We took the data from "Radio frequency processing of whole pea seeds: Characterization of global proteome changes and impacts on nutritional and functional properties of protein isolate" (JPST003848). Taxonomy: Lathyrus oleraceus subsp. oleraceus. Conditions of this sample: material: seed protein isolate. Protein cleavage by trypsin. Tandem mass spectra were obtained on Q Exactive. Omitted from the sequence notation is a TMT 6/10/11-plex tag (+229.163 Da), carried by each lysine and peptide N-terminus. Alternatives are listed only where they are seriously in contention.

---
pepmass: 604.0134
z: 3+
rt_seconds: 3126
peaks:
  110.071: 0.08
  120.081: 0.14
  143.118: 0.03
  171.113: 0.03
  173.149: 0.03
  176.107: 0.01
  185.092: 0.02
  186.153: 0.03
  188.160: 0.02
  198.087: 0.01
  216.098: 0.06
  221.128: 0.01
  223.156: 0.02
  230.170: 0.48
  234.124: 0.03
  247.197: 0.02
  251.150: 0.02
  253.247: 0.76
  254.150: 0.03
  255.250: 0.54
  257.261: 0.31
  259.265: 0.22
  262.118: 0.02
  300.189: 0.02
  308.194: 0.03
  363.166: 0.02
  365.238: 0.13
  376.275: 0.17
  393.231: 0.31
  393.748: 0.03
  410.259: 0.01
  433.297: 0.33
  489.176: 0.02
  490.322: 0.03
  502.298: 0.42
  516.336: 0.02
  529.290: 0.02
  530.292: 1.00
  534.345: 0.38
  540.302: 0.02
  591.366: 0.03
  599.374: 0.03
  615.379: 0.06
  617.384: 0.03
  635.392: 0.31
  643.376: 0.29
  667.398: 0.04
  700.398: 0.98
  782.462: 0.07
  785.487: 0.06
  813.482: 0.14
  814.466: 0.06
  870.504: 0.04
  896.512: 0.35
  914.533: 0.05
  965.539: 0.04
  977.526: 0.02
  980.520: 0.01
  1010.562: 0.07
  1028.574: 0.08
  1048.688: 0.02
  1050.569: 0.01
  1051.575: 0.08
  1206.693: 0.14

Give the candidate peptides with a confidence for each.
YHLGLTNFTTGK, probability 99%

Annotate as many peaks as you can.
m/z 110.071: H immonium
m/z 120.081: F immonium
m/z 143.118: LG-28 internal
m/z 171.113: LG internal
m/z 198.087: TN-18 internal
m/z 216.098: TN internal
m/z 223.156: HL-28 internal
m/z 230.170: whole tag
m/z 234.124: NF-28 internal
m/z 251.150: HL internal
m/z 262.118: NF internal
m/z 363.166: TNF internal
m/z 365.238: a1
m/z 376.275: y1
m/z 393.231: b1
m/z 433.297: y2
m/z 502.298: a2
m/z 516.336: y3-18
m/z 530.292: b2
m/z 534.345: y3
m/z 615.379: a3
m/z 617.384: y4-18
m/z 635.392: y4
m/z 643.376: b3
m/z 700.398: b4
m/z 782.462: y5
m/z 785.487: a5
m/z 813.482: b5
m/z 896.512: y6
m/z 914.533: b6
m/z 980.520: y7-17
m/z 1010.562: b7-18
m/z 1028.574: b7

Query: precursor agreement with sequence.
From the calculated m/z, 604.0136, an error of -0.4 ppm follows.